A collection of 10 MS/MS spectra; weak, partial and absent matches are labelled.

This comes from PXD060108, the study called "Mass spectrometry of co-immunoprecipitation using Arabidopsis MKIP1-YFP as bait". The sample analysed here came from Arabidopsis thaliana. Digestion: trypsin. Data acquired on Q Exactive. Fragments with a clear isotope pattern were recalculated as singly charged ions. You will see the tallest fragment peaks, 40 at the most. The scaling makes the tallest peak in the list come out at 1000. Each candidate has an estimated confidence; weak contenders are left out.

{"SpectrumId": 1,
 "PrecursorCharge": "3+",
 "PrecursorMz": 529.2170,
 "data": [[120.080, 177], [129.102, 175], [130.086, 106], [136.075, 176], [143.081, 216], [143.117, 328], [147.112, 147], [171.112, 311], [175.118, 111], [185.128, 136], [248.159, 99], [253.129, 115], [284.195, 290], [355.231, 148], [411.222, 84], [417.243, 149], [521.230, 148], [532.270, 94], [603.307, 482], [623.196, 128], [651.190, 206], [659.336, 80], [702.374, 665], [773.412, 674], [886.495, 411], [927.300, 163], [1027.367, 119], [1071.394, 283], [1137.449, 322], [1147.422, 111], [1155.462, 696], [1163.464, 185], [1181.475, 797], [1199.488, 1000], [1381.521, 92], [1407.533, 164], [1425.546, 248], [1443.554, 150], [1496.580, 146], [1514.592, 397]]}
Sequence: AAEDPEFETFYTK, carrying a calcium ion in place of two protons (+37.947 Da) at an undetermined site
Est. probability: 0.90
Fragment annotation:
ion	m/z
immonium F	120.080
y1-H2O	129.102
y1-NH3	130.086
immonium Y	136.075
b2	143.081
y1	147.112
y2	248.159
y3	411.222
a6	623.196
b6	651.190
y5	659.336
b8	927.300
y9-H2O	1181.475
y9	1199.488
y11-H2O	1425.546
y11	1443.554
y12-H2O	1496.580
y12	1514.592

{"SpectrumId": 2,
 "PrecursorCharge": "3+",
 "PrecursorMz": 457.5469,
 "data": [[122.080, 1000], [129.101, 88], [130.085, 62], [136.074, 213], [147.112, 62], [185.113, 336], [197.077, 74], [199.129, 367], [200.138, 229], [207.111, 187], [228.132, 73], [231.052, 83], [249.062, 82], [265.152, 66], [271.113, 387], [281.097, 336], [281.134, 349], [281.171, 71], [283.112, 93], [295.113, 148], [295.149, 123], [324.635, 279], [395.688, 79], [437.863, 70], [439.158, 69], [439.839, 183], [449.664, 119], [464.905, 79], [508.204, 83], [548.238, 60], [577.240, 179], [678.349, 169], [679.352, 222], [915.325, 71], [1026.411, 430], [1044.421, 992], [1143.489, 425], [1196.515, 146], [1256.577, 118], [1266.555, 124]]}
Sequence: NLVPGEAVYNEK, carrying a calcium ion in place of two protons (+37.947 Da) at an undetermined site
Est. probability: 0.40
Next best: something else, probability 0.60
Fragment annotation:
ion	m/z
y1-H2O	129.101
y1-NH3	130.085
immonium Y	136.074
y1	147.112
a2	200.138
b2	228.132
y9-H2O	1026.411
y9	1044.421
y10	1143.489
y11	1256.577

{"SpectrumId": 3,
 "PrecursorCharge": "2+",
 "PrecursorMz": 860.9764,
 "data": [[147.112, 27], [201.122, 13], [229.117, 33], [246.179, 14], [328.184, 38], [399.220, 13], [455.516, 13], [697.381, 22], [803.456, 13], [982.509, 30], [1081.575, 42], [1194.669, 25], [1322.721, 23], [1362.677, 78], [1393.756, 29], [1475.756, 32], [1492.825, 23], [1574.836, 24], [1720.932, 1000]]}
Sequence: DIVAQIVSASIAGDIVK, carrying a sodium ion in place of a proton (+21.982 Da) at an undetermined site
Est. probability: 0.90
Fragment annotation:
ion	m/z
y1	147.112
a2	201.122
b2	229.117
y2	246.179
b3	328.184
b4	399.220
y14++	697.381
y16++	803.456
y10	982.509
y11	1081.575
y12	1194.669
y13	1322.721
b14	1362.677
y14	1393.756
b15	1475.756
y15	1492.825
b16	1574.836
p	1720.932

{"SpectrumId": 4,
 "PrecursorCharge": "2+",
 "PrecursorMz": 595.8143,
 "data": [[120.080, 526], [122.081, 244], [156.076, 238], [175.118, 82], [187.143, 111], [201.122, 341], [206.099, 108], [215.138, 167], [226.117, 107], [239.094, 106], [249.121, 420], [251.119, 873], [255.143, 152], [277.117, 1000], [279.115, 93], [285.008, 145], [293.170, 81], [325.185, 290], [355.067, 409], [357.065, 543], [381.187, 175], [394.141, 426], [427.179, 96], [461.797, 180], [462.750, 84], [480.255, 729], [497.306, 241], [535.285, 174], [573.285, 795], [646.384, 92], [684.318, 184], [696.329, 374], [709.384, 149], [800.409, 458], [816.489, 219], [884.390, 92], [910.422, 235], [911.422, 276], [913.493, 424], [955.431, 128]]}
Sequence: FEIVQPEEAK via the M+1 peak
Est. probability: 0.30
Next best: something else, probability 0.70
Fragment annotation:
ion	m/z
immonium F	120.080
y2-NH3	201.122
a2	249.121
b2	277.117
internal VQP	325.185
y5	573.285
y6-NH3	684.318
y7	800.409
y8	913.493
b8-NH3	955.431

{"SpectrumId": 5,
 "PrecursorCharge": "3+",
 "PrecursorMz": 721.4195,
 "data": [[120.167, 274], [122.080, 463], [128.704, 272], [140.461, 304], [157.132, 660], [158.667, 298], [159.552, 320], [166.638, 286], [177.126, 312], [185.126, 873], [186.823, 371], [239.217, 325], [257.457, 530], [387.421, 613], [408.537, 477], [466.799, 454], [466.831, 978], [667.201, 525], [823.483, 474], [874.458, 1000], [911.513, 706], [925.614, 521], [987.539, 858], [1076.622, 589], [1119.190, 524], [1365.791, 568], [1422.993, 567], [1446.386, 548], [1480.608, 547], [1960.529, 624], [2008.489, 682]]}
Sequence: ALGVDTVPVLVGPVSYLLLSK with a sodium ion in place of a proton (+21.982 Da) (unlocalised)
Est. probability: 0.40
Next best: something else, probability 0.60
Fragment annotation:
ion	m/z
a2	157.132
b2	185.126
y7	823.483
b9	874.458
y17++	911.513
b10	987.539
y10	1076.622

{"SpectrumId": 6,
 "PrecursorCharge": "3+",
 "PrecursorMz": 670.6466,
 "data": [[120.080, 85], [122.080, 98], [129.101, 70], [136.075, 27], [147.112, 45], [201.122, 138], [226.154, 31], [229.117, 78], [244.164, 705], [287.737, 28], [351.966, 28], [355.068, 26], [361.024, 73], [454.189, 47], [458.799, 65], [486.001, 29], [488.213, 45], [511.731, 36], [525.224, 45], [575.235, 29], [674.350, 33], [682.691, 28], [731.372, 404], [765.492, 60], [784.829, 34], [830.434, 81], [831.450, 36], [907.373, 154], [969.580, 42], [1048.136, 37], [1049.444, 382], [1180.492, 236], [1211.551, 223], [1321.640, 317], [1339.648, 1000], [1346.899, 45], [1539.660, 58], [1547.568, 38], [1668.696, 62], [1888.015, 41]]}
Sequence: VENQDAIDAAMVGMLADPK, carrying a sodium ion in place of a proton (+21.982 Da) at an undetermined site
Est. probability: 0.40
Next best: something else, probability 0.60
Fragment annotation:
ion	m/z
y1-H2O	129.101
y1	147.112
a2	201.122
y2-H2O	226.154
b2	229.117
y2	244.164
b4-NH3	454.189
y6	674.350
y7	731.372
y8	830.434
b8	907.373
b10	1049.444
b11	1180.492

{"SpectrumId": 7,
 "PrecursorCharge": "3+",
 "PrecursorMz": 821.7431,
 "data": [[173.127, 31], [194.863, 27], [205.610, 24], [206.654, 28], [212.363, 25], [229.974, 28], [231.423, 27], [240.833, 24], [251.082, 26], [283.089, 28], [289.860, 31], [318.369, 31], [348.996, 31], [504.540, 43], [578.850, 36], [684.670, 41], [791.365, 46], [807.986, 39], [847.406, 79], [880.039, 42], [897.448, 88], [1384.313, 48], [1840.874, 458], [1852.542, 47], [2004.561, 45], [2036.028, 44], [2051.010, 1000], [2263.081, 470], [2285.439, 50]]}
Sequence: unknown

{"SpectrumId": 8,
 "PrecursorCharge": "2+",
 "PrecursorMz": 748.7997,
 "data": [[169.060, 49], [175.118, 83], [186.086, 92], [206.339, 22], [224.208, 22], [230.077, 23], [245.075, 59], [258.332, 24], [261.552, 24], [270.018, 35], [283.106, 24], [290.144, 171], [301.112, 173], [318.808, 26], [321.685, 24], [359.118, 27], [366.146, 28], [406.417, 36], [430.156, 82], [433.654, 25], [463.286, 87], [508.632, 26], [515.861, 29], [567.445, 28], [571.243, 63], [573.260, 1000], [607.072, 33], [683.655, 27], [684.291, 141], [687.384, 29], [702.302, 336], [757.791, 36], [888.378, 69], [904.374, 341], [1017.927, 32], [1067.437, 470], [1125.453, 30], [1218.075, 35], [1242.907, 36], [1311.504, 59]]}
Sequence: ANDEYW(ox)EPGEDR
Est. probability: 0.75
Next best: something else, probability 0.25
Fragment annotation:
ion	m/z
b2-NH3	169.060
y1	175.118
b2	186.086
internal ND	230.077
internal DE	245.075
b3-H2O	283.106
y2	290.144
b3	301.112
internal NDE	359.118
b4	430.156
y5	573.260
y6-H2O	684.291
y6	702.302
y7	904.374
y8	1067.437
y10	1311.504

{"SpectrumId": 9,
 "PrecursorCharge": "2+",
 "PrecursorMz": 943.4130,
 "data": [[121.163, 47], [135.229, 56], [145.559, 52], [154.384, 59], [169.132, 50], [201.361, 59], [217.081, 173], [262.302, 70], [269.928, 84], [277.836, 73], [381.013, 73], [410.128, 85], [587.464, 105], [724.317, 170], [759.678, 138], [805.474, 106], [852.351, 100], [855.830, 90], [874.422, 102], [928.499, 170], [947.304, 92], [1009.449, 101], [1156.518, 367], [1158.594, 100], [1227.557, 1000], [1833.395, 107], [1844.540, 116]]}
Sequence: SENGDGVAFDAVAYEADR
Est. probability: 0.90
Mods: none; Residues the ladder does not order: S1-E2, N3-V7, D10-V12, A13-R18
Fragment annotation:
ion	m/z
b2	217.081
y6	724.317
y9	1009.449
y10	1156.518
y11	1227.557

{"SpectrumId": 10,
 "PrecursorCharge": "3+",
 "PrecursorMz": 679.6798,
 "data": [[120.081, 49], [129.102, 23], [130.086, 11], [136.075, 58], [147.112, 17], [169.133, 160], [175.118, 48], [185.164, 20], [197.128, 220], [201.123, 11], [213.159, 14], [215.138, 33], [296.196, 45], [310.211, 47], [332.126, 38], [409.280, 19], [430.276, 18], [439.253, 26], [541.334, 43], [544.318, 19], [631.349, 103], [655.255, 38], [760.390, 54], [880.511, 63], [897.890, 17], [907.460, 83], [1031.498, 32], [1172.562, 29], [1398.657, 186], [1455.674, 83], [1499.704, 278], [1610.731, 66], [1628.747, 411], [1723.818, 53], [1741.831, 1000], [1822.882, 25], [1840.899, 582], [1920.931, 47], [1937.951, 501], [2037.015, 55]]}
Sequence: VPVLETPEGSVFESNAIAR, carrying a sodium ion in place of a proton (+21.982 Da) at an undetermined site
Est. probability: 0.90
Fragment annotation:
ion	m/z
immonium F	120.081
a2	169.133
y1	175.118
internal VL-CO	185.164
b2	197.128
internal VL	213.159
b3	296.196
internal PVL	310.211
b4	409.280
y4	430.276
internal PVLE	439.253
y5	544.318
y6	631.349
y7	760.390
y8	907.460
b10	1031.498
y13	1398.657
y14	1499.704
y15-H2O	1610.731
y15	1628.747
y16-H2O	1723.818
y16	1741.831
y17-H2O	1822.882
y17	1840.899
y18-NH3	1920.931
y18	1937.951
p	2037.015